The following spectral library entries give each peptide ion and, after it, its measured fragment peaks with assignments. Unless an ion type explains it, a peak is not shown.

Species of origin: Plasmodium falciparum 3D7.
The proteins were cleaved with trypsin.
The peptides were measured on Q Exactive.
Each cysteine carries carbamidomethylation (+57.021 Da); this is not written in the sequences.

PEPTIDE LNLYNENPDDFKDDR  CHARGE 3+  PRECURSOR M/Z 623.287
120.0791; 39 <immonium F>
136.0757; 286 <immonium Y>
175.1193; 143 <y_1>
200.1394; 117 <a_2>
211.1079; 161 <b_2-NH3>
226.0827; 79 <int. NE-H2O>
228.1339; 639 <b_2>
244.0936; 111 <int. NE>
278.1137; 83 <int. YN>
290.1461; 372 <y_2>
341.2194; 85 <b_3>
358.1385; 43 <int. NEN>
405.1710; 52 <y_3>
533.2694; 43 <y_4>
561.2464; 101 <y_9++>
617.2612; 93 <y_10-NH3++>
680.3384; 136 <y_5>
764.3265; 50 <y_12++>
795.3589; 110 <y_6>
1007.4425; 999 <y_8>
1121.4858; 65 <y_9>
How sure: 0.99

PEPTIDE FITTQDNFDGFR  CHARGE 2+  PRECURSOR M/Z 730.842
175.1198; 145 <y_1>
185.0919; 48 <int. TT-H2O>
203.1026; 50 <int. TT>
230.1133; 126 <int. TQ>
233.1647; 999 <a_2>
261.1600; 368 <b_2>
379.2094; 610 <y_3>
490.7142; 37 <y_8-H2O++>
494.2357; 54 <y_4>
755.3432; 169 <y_6>
870.3726; 346 <y_7>
998.4323; 134 <y_8>
1099.4824; 335 <y_9>
1200.5291; 564 <y_10>
How sure: 0.99

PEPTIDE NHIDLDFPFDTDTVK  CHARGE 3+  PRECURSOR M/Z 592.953
129.1022; 42 <y_1-H2O>
130.0861; 37 <y_1-NH3>
147.1129; 81 <y_1>
217.1335; 172 <int. FP-CO>
235.0827; 132 <b_2-NH3>
245.1283; 57 <int. FP>
246.1812; 36 <y_2>
252.1094; 311 <b_2>
347.2288; 100 <y_3>
360.1551; 96 <int. DFP>
365.1920; 178 <b_3>
463.1913; 67 <b_4-NH3>
480.2199; 175 <b_4>
563.3042; 190 <y_5>
660.3186; 31 <y_6-H2O>
678.3309; 340 <y_6>
691.3014; 127 <b_6-NH3>
708.3306; 615 <b_6>
825.4001; 505 <y_7>
827.4080; 42 <a_7>
855.4009; 267 <b_7>
922.4478; 999 <y_8>
How sure: 0.99

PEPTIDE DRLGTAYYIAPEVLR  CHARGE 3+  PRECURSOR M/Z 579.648
136.0756; 370 <immonium Y>
175.1192; 71 <y_1>
227.1024; 38 <int. PE>
288.2022; 14 <y_2>
326.1698; 37 <int. PEV>
387.2713; 99 <y_3>
389.1983; 13 <b_7++>
439.2526; 13 <int. PEVL>
461.7261; 14 <b_8-H2O++>
516.3147; 72 <y_4>
596.3327; 16 <y_5-NH3>
613.3668; 999 <y_5>
684.4017; 403 <y_6>
777.3864; 427 <b_7>
797.4854; 185 <y_7>
912.4550; 168 <a_8>
940.4530; 557 <b_8>
960.5398; 29 <y_8>
1025.5435; 56 <a_9>
1053.5396; 69 <b_9>
How sure: 0.99